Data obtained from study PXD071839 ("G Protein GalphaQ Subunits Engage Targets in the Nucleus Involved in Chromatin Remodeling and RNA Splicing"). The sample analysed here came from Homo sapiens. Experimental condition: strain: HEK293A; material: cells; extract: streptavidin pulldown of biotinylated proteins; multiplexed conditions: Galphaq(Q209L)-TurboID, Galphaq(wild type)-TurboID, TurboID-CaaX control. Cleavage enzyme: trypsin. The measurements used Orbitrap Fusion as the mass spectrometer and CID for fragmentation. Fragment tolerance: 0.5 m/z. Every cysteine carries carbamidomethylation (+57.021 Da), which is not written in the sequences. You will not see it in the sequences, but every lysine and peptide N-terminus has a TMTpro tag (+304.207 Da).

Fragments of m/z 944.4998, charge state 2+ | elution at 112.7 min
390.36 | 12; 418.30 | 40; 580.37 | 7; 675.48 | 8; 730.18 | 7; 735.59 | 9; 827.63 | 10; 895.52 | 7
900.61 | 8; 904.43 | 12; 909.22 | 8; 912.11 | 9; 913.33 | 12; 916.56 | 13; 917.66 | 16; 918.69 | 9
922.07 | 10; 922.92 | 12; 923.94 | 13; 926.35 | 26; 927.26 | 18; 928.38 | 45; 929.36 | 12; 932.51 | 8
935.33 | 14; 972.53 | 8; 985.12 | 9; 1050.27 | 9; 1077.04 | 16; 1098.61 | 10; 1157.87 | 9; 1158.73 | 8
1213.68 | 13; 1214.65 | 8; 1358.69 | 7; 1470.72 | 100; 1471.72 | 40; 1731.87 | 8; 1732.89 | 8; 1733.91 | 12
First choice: LPCPAEGEAELELR - probable
Formula: C75[13C]7H135N19[15N]2O27S; Calculated monoisotopic mass: 1886.9733 Da; Precursor mass error: +6.2 ppm; Backbone bonds with an ion: 4 of 13; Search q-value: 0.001; Measured neutral mass: 1886.985 Da
Marked peaks:
390.36 | 12 (a1); 418.30 | 40 (b1); 580.37 | 7 (unknown); 675.48 | 8 (b3); 730.18 | 7 (unknown); 735.59 | 9 (unknown); 827.63 | 10 (unknown); 895.52 | 7 (unknown)
900.61 | 8 (unknown); 904.43 | 12 (unknown); 909.22 | 8 (unknown); 912.11 | 9 (unknown); 913.33 | 12 (unknown); 916.56 | 13 (y8); 917.66 | 16 (unknown); 918.69 | 9 (unknown)
922.07 | 10 (unknown); 922.92 | 12 (unknown); 923.94 | 13 (unknown); 926.35 | 26 (unknown); 927.26 | 18 (unknown); 928.38 | 45 (unknown); 929.36 | 12 (unknown); 932.51 | 8 (unknown)
935.33 | 14 (parent-H2O++); 972.53 | 8 (b6); 985.12 | 9 (unknown); 1050.27 | 9 (unknown); 1077.04 | 16 (unknown); 1098.61 | 10 (y10-H2O); 1157.87 | 9 (unknown); 1158.73 | 8 (unknown)
1213.68 | 13 (y11); 1214.65 | 8 (y11 M+1); 1358.69 | 7 (b10); 1470.72 | 100 (y13); 1471.72 | 40 (unknown); 1731.87 | 8 (unknown); 1732.89 | 8 (unknown); 1733.91 | 12 (unknown)